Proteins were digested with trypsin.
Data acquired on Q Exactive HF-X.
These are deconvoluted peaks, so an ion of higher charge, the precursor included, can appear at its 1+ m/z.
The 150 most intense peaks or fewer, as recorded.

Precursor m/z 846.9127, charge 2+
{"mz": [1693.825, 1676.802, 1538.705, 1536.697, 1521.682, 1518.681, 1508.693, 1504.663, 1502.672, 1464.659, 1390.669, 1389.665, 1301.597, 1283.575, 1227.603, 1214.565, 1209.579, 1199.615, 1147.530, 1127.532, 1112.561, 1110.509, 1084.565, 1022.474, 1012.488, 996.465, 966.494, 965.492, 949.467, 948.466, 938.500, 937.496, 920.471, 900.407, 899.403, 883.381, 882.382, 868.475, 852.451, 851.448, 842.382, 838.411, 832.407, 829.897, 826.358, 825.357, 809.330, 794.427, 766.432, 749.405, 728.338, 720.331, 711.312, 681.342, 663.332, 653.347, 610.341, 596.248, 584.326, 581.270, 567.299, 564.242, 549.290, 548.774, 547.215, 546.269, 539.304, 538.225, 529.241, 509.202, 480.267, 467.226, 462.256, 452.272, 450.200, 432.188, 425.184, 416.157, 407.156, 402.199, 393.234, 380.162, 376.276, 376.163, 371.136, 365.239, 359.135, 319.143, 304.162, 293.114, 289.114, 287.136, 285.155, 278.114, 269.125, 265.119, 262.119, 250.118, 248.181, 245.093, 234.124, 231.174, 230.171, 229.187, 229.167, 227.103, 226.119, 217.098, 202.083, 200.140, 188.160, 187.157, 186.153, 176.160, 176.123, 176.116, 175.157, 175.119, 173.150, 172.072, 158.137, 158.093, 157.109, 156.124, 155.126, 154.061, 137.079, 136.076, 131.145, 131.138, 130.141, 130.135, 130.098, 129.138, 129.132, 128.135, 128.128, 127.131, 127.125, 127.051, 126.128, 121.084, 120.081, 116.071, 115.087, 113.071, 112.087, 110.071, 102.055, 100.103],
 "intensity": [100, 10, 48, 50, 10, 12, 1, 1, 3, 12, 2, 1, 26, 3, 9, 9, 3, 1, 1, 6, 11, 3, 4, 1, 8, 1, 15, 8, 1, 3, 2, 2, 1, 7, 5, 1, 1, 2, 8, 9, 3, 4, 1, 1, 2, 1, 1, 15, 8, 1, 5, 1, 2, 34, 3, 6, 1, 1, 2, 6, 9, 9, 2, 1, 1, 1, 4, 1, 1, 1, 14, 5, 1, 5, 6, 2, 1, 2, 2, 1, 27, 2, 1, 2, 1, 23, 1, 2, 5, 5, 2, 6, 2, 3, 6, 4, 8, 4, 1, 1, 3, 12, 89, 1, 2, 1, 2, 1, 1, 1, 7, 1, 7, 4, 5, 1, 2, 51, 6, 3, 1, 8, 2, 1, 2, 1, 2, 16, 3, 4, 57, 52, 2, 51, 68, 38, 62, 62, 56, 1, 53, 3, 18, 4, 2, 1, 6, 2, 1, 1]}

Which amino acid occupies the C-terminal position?
R = arginine.

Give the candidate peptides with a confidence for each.
(tmt)-YSSNLGNFNYER (confident)

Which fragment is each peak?
102.055 imm. E, 112.087 imm. R-NH3, 120.081 imm. F, 121.084 imm. F isotope, 126.128 tag reporter, 127.125 tag reporter, 127.131 tag reporter, 128.128 tag reporter, 128.135 tag reporter, 129.132 tag reporter, 129.138 tag reporter, 130.135 tag reporter, 130.141 tag reporter, 131.138 tag reporter, 131.145 tag reporter, 136.076 imm. Y, 137.079 imm. Y isotope, 157.109 y1-H2O, 158.093 y1-NH3, 175.119 y1, 176.123 y1 isotope, 230.171 intact tag, 231.174 intact tag isotope, 285.155 NLG internal, 287.136 y2-NH3, 289.114 SSN internal, 304.162 y2, 319.143 GNF internal, 365.239 a1, 376.163 NFN internal, 393.234 b1, 402.199 SSNL internal, 407.156 NYE internal, 425.184 FNY internal, 452.272 a2, 462.256 b2-H2O, 467.226 y3, 480.267 b2, 539.304 a3, 549.290 b3-H2O, 564.242 y4-NH3, 567.299 b3, 581.270 y4, 653.347 a4, 663.332 b4-H2O, 681.342 b4, 711.312 y5-NH3, 728.338 y5, 766.432 a5, 794.427 b5, 825.357 y6-NH3, 842.382 y6, 851.448 b6, 852.451 b6 isotope, 882.382 y7-NH3, 899.403 y7, 937.496 a7, 938.500 a7 isotope, 948.466 b7-NH3, 949.467 b7-NH3 isotope, 965.492 b7, 1012.488 y8, 1084.565 a8, 1112.561 b8, 1209.579 b9-NH3, 1283.575 y11-NH3, 1389.665 b10, 1390.669 b10 isotope

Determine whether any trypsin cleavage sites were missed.
None.

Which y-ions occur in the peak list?
y1, y2, y3, y4, y5, y6, y7 and y8.

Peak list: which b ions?
b1, b2, b3, b4, b5, b6, b7, b8 and b10.